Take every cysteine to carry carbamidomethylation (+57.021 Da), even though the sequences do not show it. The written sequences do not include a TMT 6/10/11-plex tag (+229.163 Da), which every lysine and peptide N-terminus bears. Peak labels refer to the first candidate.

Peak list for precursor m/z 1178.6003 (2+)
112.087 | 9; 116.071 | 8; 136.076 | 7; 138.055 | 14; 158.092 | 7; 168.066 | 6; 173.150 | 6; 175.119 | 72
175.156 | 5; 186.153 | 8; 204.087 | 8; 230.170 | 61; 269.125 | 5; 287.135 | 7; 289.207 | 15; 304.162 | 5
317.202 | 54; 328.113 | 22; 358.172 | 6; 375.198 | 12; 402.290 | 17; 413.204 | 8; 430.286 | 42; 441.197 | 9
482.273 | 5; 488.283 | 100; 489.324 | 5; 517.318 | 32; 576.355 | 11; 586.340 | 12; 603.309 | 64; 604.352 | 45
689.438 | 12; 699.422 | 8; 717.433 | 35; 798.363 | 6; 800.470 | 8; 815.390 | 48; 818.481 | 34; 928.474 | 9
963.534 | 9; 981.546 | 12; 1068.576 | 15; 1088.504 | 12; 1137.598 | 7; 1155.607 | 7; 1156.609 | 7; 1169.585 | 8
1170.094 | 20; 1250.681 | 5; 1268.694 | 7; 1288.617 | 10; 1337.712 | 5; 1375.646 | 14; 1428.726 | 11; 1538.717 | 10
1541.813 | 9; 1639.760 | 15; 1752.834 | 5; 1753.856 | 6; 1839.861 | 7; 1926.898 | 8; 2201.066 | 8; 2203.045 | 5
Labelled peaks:
175.119 → y1 +R
304.162 → y2 +E
375.198 → y3 +A
488.283 → y4 +I
603.309 → y5 +D
815.390 → y7 +PD
928.474 → y8 +I
1088.504 → y9 +C
1288.617 → y11 +SL
1375.646 → y12 +S
1538.717 → y13 +Y
1639.760 → y14 +T
1752.834 → y15 +L
1839.861 → y16 +S
1926.898 → y17 +S
317.202 → b1 +S
430.286 → b2 +L
517.318 → b3 +S
604.352 → b4 +S
717.433 → b5 +L
818.481 → b6 +T
981.546 → b7 +Y
1068.576 → b8 +S
1155.607 → b9 +S
1268.694 → b10 +L
1428.726 → b11 +C
1541.813 → b12 +I
158.092 → y1-NH3
287.135 → y2-NH3
358.172 → y3-NH3
798.363 → y7-NH3
586.340 → b4-H2O
699.422 → b5-H2O
800.470 → b6-H2O
963.534 → b7-H2O
1137.598 → b9-H2O
1250.681 → b10-H2O
289.207 → a1
402.290 → a2
489.324 → a3
576.355 → a4
689.438 → a5
1169.585 → p-H2O 2+
1170.094 → p-NH3 2+
328.113 → int PDD
441.197 → int IPDD
112.087 → imm R-NH3
136.076 → imm Y
230.170 → tag ion
1156.609 → b9 isotope
Suggested sequence: SLSSLTYSSLCIPDDIAER
Confidence: very strong, 99%
Mods: only the fixed ones
Calculated monoisotopic mass: 2355.1831 Da
Intensity explained: 91%
Precursor neutral mass: 2355.186 Da

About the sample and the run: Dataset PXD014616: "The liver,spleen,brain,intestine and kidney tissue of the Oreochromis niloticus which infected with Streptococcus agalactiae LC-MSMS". The sample was prepared from Oreochromis niloticus niloticus. Sample conditions: fraction: 10. Protein cleavage by trypsin. Note that the data were acquired on Q Exactive with HCD fragmentation.